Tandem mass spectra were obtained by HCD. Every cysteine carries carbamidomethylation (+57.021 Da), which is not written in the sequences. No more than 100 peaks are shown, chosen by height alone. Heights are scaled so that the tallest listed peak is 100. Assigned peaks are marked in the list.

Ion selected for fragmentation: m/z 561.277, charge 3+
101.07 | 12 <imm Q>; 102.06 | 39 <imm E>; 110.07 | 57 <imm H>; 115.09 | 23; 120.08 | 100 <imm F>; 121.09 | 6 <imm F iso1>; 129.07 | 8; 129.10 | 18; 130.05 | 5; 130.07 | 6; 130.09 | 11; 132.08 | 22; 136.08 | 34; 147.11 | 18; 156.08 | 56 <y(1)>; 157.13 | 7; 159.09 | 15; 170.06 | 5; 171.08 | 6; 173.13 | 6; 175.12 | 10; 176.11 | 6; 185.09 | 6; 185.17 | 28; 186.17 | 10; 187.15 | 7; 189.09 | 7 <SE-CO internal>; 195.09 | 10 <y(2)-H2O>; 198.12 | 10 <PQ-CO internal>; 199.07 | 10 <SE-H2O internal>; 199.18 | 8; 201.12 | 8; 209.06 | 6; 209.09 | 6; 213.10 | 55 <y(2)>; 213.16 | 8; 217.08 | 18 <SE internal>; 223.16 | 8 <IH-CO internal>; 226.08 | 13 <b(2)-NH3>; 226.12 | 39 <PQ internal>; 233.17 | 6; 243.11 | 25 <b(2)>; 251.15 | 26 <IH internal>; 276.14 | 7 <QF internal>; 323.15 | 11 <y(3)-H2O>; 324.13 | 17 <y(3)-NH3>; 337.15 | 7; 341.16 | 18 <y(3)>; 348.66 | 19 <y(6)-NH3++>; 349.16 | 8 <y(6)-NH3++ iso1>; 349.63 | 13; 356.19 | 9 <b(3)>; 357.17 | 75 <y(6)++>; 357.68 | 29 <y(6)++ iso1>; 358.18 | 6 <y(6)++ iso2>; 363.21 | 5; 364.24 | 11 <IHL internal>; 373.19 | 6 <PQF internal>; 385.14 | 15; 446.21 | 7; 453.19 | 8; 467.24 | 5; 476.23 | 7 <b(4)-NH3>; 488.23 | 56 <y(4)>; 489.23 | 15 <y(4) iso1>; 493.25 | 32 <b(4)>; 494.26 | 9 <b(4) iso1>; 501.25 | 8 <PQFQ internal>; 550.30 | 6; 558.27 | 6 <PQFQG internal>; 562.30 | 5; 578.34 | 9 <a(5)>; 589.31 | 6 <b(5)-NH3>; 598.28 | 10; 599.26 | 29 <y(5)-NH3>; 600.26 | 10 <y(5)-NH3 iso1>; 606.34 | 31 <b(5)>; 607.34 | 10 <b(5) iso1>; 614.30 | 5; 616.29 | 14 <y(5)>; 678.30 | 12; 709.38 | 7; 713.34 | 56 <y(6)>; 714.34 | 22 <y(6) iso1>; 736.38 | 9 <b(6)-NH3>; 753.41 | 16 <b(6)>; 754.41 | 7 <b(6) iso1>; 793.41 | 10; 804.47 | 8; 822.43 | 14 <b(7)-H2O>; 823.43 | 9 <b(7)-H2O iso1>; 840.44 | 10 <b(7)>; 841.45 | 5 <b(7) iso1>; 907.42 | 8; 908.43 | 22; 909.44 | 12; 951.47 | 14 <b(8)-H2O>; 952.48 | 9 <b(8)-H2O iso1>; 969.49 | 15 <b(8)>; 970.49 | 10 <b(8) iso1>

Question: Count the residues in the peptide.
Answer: 14 residues.

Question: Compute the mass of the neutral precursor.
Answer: That works out to 1680.809 Da: (m/z − 1.00728) × 3.

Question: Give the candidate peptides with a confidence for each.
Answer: NQIHLFSEPQFQGH (prob. 99%)

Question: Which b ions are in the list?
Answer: b2, b3, b4, b5, b6, b7 and b8.

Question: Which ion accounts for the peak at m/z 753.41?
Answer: The m/z 753.41 peak is b(6), meaning the first 6 residues (NQIHLF), charge 1+.

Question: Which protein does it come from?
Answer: Beta/gamma crystallin domain-containing protein 1 (CRYBG1, Q9Y4K1), residues 1823 to 1836.